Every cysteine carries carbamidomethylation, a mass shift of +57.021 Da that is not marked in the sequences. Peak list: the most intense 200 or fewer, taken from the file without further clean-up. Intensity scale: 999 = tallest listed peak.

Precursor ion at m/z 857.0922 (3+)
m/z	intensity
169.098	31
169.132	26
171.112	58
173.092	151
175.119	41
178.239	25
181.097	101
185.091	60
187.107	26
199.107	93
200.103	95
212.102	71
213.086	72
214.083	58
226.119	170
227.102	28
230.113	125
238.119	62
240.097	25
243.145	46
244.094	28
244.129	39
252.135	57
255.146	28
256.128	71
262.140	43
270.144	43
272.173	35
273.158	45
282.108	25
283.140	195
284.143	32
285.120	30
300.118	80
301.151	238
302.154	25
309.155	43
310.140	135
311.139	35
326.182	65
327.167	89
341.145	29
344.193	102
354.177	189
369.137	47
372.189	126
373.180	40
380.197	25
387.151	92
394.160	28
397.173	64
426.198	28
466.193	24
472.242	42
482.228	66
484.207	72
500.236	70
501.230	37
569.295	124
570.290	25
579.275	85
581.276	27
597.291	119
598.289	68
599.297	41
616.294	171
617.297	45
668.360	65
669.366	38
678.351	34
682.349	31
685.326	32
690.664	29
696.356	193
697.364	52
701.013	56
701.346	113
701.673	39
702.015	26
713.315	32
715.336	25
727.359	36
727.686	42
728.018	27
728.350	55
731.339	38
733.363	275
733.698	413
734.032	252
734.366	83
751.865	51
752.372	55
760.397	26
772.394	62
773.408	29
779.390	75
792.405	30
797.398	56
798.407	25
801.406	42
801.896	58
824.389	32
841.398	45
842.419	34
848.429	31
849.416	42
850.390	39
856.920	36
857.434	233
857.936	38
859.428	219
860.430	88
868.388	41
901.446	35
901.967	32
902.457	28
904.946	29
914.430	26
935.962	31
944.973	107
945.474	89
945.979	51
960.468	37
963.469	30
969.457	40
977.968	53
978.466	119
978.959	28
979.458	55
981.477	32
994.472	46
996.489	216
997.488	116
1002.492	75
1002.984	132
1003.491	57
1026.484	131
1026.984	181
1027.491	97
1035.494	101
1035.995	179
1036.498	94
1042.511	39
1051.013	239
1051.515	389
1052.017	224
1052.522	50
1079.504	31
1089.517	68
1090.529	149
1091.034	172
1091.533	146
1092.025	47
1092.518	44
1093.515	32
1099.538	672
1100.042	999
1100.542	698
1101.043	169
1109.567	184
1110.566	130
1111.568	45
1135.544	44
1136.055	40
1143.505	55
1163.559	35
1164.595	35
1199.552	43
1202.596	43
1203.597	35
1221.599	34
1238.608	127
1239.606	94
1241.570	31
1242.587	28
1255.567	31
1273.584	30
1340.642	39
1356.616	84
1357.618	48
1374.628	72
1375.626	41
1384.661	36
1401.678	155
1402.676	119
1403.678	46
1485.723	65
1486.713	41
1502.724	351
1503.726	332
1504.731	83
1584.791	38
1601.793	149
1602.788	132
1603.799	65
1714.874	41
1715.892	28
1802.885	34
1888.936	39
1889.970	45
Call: ATAGAPPDSSLVTYELHSRPEQDK
ID confidence: 99%
Modified residues: none
Calculated mass: 2568.2456 Da
Precursor mass error: +3.6 ppm
Intensity explained: 60%
Backbone bonds with an ion: 19 of 23
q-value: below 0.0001
Source protein: Dynactin subunit 2 (Dctn2, Q99KJ8)
Residues: 195-218
Species: Mus musculus
Observed mass: 2568.255 Da
Order not fixed by the main ion series: A1-T2, P20-E21, D23-K24
Fragment annotation: AP internal at 169.098, b2 at 173.092, PD-CO internal at 185.091, PE-CO internal at 199.107, AGA internal at 200.103, TAG-H2O internal at 212.102, PD internal at 213.086, b3-H2O at 226.119, PE internal at 227.102, TAG internal at 230.113, QD internal at 244.094, b3 at 244.129, y2 at 262.140, a4 at 273.158, PDS-H2O internal at 282.108, b4-H2O at 283.140, b4-H2O M+1 at 284.143, PDS internal at 300.118, b4 at 301.151, b4 M+1 at 302.154, PPD internal at 310.140, a5 at 344.193, b5-H2O at 354.177, b5 at 372.189, PDSS internal at 387.151, TYE internal at 394.160, PPDS internal at 397.173, PPDSS internal at 484.207, PDSSL internal at 500.236, y4-H2O at 501.230, PPDSSL internal at 597.291, PPDSSL internal M+1 at 598.289, PPDSSL internal M+2 at 599.297, y5 at 616.294, y5 M+1 at 617.297, y11^2+ at 701.346, y12^2+ at 751.865, y12^2+ M+1 at 752.372, y6 at 772.394, y13^2+ at 801.406, y7 at 859.428, y7 M+1 at 860.430, y16-H2O^2+ at 935.962, y16^2+ at 944.973, y16^2+ M+1 at 945.474, y16^2+ M+2 at 945.979, y8-H2O at 978.466, y8 at 996.489, y8 M+1 at 997.488, y17^2+ at 1002.492, y18^2+ at 1051.013, y18^2+ M+1 at 1051.515, y18^2+ M+2 at 1052.017, y18^2+ M+3 at 1052.522, b21^2+ at 1090.529, b21^2+ M+1 at 1091.034, b21^2+ M+2 at 1091.533, y19^2+ at 1099.538, y19^2+ M+1 at 1100.042, y19^2+ M+2 at 1100.542, y19^2+ M+3 at 1101.043, y9 at 1109.567, y9 M+1 at 1110.566, y9 M+2 at 1111.568, y21^2+ at 1163.559, y10 at 1238.608, y10 M+1 at 1239.606, y11-NH3 at 1384.661, y11 at 1401.678, y11 M+1 at 1402.676, y11 M+2 at 1403.678, y12 at 1502.724, y12 M+1 at 1503.726, y12 M+2 at 1504.731, y13 at 1601.793, y13 M+1 at 1602.788, y13 M+2 at 1603.799, y14 at 1714.874, y16 at 1888.936

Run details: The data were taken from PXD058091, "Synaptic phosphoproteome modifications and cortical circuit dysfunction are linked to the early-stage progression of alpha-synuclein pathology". The sample was sourced from Mus musculus. Digestion protease: trypsin. Note that the data were acquired on Orbitrap Fusion Lumos with HCD fragmentation.